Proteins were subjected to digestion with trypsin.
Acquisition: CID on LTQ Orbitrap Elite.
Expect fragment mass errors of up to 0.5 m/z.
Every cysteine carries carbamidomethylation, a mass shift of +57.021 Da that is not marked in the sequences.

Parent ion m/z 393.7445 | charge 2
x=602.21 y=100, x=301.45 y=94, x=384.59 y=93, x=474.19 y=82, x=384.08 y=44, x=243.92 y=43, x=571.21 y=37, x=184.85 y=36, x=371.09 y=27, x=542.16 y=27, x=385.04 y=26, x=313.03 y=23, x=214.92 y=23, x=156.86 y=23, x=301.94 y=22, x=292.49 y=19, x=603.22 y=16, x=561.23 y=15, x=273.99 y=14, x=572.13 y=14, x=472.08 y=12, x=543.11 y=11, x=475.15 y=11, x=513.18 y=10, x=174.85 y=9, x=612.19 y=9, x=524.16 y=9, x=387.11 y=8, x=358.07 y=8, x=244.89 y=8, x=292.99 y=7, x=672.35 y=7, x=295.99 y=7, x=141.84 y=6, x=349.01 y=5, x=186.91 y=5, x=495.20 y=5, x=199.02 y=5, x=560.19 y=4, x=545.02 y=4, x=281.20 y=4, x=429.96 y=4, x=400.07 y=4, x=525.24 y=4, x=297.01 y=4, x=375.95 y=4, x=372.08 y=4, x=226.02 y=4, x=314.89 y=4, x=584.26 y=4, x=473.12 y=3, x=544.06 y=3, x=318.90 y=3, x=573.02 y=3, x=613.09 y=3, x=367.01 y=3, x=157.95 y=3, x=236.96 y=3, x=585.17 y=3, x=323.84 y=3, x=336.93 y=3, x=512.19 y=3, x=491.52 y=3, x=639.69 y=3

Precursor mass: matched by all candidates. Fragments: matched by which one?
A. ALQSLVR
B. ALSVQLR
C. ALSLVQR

Candidate A. Matched b and y ions per candidate: 12 for A, 7 for B and 7 for C.

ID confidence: very strong
Annotated peaks: 602.21: y5 | 301.45: y5 2+ | 384.59: precursor-H2O 2+ | 474.19: y4 | 184.85: b2 | 313.03: b3 | 603.22: y5 iso1 | 273.99: y2 | 475.15: y4 iso1 | 513.18: b5 | 174.85: y1 | 612.19: b6 | 387.11: y3 | 358.07: y6 2+ | 295.99: b3-NH3 | 495.20: b5-H2O | 400.07: b4 | 613.09: b6 iso1